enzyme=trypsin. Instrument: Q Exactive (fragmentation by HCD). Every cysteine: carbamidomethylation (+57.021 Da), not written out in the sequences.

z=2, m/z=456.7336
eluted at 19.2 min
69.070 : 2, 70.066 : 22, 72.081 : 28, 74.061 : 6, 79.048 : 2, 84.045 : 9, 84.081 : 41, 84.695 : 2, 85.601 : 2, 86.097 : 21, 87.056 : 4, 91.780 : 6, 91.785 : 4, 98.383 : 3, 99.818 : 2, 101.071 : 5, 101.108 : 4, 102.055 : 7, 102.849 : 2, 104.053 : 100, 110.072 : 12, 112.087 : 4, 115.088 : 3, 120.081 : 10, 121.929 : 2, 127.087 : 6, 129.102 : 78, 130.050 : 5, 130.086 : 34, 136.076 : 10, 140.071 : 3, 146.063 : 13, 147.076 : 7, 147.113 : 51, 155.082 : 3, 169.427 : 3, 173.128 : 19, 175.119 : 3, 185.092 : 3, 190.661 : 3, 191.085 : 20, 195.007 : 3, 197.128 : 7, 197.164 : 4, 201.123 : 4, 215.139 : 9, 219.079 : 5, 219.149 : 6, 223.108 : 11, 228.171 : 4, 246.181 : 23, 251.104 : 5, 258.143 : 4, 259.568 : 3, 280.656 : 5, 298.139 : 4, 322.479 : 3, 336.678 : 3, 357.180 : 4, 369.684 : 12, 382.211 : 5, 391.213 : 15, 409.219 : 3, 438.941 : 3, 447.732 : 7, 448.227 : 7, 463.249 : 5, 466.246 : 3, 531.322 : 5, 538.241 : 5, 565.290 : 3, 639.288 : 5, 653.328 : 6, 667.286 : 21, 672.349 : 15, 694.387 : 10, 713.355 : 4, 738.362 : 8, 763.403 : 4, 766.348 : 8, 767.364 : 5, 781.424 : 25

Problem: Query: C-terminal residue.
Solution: Lysine, written K.

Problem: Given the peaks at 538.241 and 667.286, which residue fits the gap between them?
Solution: It works out to 129.045, which fits glutamate (E) (residue mass 129.043).

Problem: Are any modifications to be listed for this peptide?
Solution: Modifications to report: none.

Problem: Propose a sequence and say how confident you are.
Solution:
1. MSYREVK	very high, 99%

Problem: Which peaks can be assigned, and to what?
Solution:
- 72.081: immonium V
- 84.045: immonium E-H2O
- 84.081: immonium K-NH3
- 101.108: immonium K
- 102.055: immonium E
- 104.053: immonium M
- 112.087: immonium R-NH3
- 129.102: y1-H2O
- 130.086: y1-NH3
- 136.076: immonium Y
- 147.113: y1
- 191.085: a2
- 219.079: b2
- 223.108: SY-CO internal
- 228.171: y2-H2O
- 246.181: y2
- 251.104: SY internal
- 382.211: y6-H2O++
- 391.213: y6++
- 447.732: p-H2O++
- 448.227: p-NH3++
- 531.322: y4
- 538.241: b4
- 639.288: a5
- 667.286: b5
- 694.387: y5
- 738.362: a6
- 763.403: y6-H2O
- 766.348: b6
- 781.424: y6

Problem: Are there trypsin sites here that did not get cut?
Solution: The peptide has 1, after R4.

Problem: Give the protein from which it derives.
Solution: Excitatory amino acid transporter 1 (Slc1a3, P56564), residues 73 to 79.

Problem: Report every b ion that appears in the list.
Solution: b2, b4, b5 and b6.

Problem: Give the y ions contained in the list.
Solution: y1, y2, y4, y5 and y6.